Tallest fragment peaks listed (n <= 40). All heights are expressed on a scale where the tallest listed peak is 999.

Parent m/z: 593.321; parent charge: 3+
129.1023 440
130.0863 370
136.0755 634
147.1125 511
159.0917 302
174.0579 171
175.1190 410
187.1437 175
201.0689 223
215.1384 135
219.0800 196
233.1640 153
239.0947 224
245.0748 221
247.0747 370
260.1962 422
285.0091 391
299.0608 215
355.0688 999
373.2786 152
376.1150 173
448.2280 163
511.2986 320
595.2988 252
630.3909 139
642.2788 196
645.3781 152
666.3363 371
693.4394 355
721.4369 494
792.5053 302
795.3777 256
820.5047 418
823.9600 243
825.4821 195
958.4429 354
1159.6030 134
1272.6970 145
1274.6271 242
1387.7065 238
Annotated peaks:
| m/z | ion |
|---|---|
| 136.0755 | Y immonium |
| 721.4369 | b7 |
| 820.5047 | b8 |
| 175.1190 | y1 |
| 666.3363 | y5 |
| 693.4394 | a7 |
| 958.4429 | y7 |
| 511.2986 | b5 |
| 792.5053 | a8 |
| 159.0917 | W immonium |
| 795.3777 | y6 |
| 595.2988 | y4 |
| 448.2280 | y3 |
Likeliest peptide: RPTGVPLVYEAFSWR
Certainty: firm, 99%
Competing matches: -
Modifications: none
Elemental formula: C84H124N22O21
Theoretical neutral mass: 1776.9311 Da
Matched intensity: 39%
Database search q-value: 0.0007
Species: Dreissena polymorpha
Neutral mass: 1776.941 Da
Residues the ladder does not order: R1-V5, P6-L7, S13-W14

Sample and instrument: In terms of species, the sample is from Dreissena polymorpha. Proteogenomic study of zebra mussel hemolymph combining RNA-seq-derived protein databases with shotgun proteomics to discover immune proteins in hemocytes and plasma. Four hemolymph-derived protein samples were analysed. Digestion was done with trypsin. Acquisition instrument: Q Exactive.